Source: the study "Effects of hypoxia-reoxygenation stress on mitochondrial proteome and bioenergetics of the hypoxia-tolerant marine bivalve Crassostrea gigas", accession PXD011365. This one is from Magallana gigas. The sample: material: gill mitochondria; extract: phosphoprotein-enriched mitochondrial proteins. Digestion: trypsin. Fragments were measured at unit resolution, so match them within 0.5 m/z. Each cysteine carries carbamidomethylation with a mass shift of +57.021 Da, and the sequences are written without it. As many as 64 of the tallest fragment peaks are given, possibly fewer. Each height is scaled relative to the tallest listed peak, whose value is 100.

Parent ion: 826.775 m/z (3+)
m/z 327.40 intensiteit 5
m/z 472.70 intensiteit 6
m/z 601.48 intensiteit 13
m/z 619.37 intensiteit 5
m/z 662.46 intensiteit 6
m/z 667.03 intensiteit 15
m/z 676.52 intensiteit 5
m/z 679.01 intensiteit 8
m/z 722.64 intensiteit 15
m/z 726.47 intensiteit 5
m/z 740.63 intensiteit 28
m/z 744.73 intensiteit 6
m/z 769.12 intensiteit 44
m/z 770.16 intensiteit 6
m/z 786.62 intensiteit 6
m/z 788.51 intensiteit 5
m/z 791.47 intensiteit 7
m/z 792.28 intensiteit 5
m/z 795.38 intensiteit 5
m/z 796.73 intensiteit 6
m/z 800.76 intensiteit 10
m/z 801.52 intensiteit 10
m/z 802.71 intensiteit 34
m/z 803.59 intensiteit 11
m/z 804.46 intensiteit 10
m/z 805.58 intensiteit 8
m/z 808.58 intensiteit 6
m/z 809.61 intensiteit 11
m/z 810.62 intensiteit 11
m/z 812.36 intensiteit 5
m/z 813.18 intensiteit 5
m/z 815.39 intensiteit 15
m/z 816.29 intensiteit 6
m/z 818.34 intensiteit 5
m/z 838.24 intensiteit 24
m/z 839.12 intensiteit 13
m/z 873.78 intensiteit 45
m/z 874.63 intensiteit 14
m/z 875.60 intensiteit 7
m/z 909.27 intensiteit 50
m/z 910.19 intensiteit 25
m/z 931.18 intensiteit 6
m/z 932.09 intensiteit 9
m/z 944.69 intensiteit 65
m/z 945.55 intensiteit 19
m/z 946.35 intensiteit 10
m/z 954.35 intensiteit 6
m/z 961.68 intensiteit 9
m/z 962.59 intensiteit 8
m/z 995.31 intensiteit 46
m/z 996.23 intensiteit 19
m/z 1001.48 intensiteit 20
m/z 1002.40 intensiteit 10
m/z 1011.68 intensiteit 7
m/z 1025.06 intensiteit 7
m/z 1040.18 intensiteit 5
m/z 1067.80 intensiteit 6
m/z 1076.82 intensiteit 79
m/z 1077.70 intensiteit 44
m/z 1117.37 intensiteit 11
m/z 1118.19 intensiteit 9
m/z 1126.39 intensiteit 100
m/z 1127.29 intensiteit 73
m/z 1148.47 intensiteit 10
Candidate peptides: {"VQVYTAAAACSPLSLEKPLFGQK": "near certain, 99%"}
Modified residues: only the fixed ones | Elemental formula: C112H180N28O33S | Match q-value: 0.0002 | Source protein: Fibropellin-1 (CGI_10027449, K1QDS6) | Taxon: Magallana gigas | Precursor neutral mass: 2477.303 Da | Order taken from the database: V1-Q2, P12-L13, S14-K23
Fragment assignments:
m/z 327.40 intensiteit 5 <n/a>
m/z 472.70 intensiteit 6 <n/a>
m/z 601.48 intensiteit 13 <b12-H2O^2>
m/z 619.37 intensiteit 5 <n/a>
m/z 662.46 intensiteit 6 <b6>
m/z 667.03 intensiteit 15 <b13^2>
m/z 676.52 intensiteit 5 <n/a>
m/z 679.01 intensiteit 8 <y12^2>
m/z 722.64 intensiteit 15 <y13^2>
m/z 726.47 intensiteit 5 <n/a>
m/z 740.63 intensiteit 28 <n/a>
m/z 744.73 intensiteit 6 <n/a>
m/z 769.12 intensiteit 44 <n/a>
m/z 770.16 intensiteit 6 <n/a>
m/z 786.62 intensiteit 6 <n/a>
m/z 788.51 intensiteit 5 <n/a>
m/z 791.47 intensiteit 7 <n/a>
m/z 792.28 intensiteit 5 <n/a>
m/z 795.38 intensiteit 5 <n/a>
m/z 796.73 intensiteit 6 <n/a>
m/z 800.76 intensiteit 10 <n/a>
m/z 801.52 intensiteit 10 <n/a>
m/z 802.71 intensiteit 34 <y14^2>
m/z 803.59 intensiteit 11 <n/a>
m/z 804.46 intensiteit 10 <n/a>
m/z 805.58 intensiteit 8 <n/a>
m/z 808.58 intensiteit 6 <n/a>
m/z 809.61 intensiteit 11 <n/a>
m/z 810.62 intensiteit 11 <n/a>
m/z 812.36 intensiteit 5 <n/a>
m/z 813.18 intensiteit 5 <n/a>
m/z 815.39 intensiteit 15 <n/a>
m/z 816.29 intensiteit 6 <n/a>
m/z 818.34 intensiteit 5 <n/a>
m/z 838.24 intensiteit 24 <y15^2>
m/z 839.12 intensiteit 13 <n/a>
m/z 873.78 intensiteit 45 <y16^2>
m/z 874.63 intensiteit 14 <n/a>
m/z 875.60 intensiteit 7 <n/a>
m/z 909.27 intensiteit 50 <y17^2>
m/z 910.19 intensiteit 25 <n/a>
m/z 931.18 intensiteit 6 <n/a>
m/z 932.09 intensiteit 9 <n/a>
m/z 944.69 intensiteit 65 <y18^2>
m/z 945.55 intensiteit 19 <n/a>
m/z 946.35 intensiteit 10 <n/a>
m/z 954.35 intensiteit 6 <n/a>
m/z 961.68 intensiteit 9 <n/a>
m/z 962.59 intensiteit 8 <n/a>
m/z 995.31 intensiteit 46 <y19^2>
m/z 996.23 intensiteit 19 <n/a>
m/z 1001.48 intensiteit 20 <n/a>
m/z 1002.40 intensiteit 10 <n/a>
m/z 1011.68 intensiteit 7 <n/a>
m/z 1025.06 intensiteit 7 <n/a>
m/z 1040.18 intensiteit 5 <n/a>
m/z 1067.80 intensiteit 6 <n/a>
m/z 1076.82 intensiteit 79 <y20^2>
m/z 1077.70 intensiteit 44 <n/a>
m/z 1117.37 intensiteit 11 <n/a>
m/z 1118.19 intensiteit 9 <n/a>
m/z 1126.39 intensiteit 100 <y21^2>
m/z 1127.29 intensiteit 73 <n/a>
m/z 1148.47 intensiteit 10 <n/a>